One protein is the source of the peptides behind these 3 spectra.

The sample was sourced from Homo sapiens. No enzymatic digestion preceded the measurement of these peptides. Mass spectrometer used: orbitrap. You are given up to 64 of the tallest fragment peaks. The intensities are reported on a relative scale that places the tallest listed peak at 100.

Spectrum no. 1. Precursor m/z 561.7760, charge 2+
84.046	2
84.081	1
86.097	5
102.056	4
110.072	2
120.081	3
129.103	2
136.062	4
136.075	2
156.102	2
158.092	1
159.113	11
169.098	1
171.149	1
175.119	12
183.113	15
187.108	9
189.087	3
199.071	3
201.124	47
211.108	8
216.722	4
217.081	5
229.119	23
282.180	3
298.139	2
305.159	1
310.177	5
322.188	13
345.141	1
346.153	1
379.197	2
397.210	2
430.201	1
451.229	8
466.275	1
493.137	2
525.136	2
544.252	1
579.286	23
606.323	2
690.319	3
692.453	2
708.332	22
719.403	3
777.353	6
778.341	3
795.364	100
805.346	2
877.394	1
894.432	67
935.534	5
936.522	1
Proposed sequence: EVVSEQEFR (0.99)
Peaks accounted for: immonium E-18 at 84.046, a1 at 102.056, immonium F at 120.081, y1-17 at 158.092, int. VS-28 at 159.113, int. VS-18 at 169.098, y1 at 175.119, int. VS at 187.108, int. SE-28 at 189.087, int. SE-18 at 199.071, a2 at 201.124, b2-18 at 211.108, int. SE at 217.081, b2 at 229.119, y2-17 at 305.159, b3-18 at 310.177, y2 at 322.188, int. SEQ at 345.141, y5-17^2 at 346.153, b4-18 at 397.210, y3 at 451.229, y4 at 579.286, y5-18 at 690.319, y5 at 708.332, y6-18 at 777.353, y6-17 at 778.341, y6 at 795.364, y7 at 894.432

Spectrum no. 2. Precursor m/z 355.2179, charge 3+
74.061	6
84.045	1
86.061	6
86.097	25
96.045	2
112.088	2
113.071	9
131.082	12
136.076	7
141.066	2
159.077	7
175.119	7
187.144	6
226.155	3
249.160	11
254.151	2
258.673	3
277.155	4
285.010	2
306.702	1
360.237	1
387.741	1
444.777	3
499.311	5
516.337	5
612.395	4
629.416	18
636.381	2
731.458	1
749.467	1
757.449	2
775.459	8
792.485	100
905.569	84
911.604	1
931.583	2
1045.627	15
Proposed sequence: GTIYIGKRR (0.99)
Peaks accounted for: immonium T at 74.061, immonium L/I at 86.097, immonium R-17 at 112.088, a2 at 131.082, immonium Y at 136.076, b2-18 at 141.066, b2 at 159.077, y1 at 175.119, int. IY-28 at 249.160, b3-18 at 254.151, y4^2 at 258.673, int. IY at 277.155, y5-17^2 at 306.702, y7-17^2 at 444.777, y4-17 at 499.311, y4 at 516.337, y5-17 at 612.395, y5 at 629.416, y6-17 at 775.459, y6 at 792.485, y7 at 905.569

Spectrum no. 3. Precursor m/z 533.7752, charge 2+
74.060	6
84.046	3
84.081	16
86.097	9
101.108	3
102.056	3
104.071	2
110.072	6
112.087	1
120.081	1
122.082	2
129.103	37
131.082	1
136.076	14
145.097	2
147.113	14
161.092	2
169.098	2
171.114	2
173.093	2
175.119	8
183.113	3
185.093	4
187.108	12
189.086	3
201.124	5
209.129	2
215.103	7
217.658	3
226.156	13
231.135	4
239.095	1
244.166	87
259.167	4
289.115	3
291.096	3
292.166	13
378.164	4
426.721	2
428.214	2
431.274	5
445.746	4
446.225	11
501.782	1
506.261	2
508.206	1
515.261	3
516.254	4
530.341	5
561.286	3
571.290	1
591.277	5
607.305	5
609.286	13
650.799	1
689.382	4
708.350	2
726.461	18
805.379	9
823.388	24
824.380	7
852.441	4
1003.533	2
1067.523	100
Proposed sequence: DVYKTTDPK (0.99)
Peaks accounted for: immonium T at 74.060, immonium K-17 at 84.081, immonium K at 101.108, y1-18 at 129.103, immonium Y at 136.076, y1 at 147.113, a2 at 187.108, b2 at 215.103, y2-18 at 226.156, y2 at 244.166, b3 at 378.164, y7^2 at 426.721, int. KTTD at 446.225, b4 at 506.261, y5 at 561.286, b5 at 607.305, y6 at 689.382, b6 at 708.350, b7-18 at 805.379, b7 at 823.388, y7 at 852.441

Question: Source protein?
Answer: Histone-lysine N-methyltransferase ASH1L (ASH1L, Q9NR48).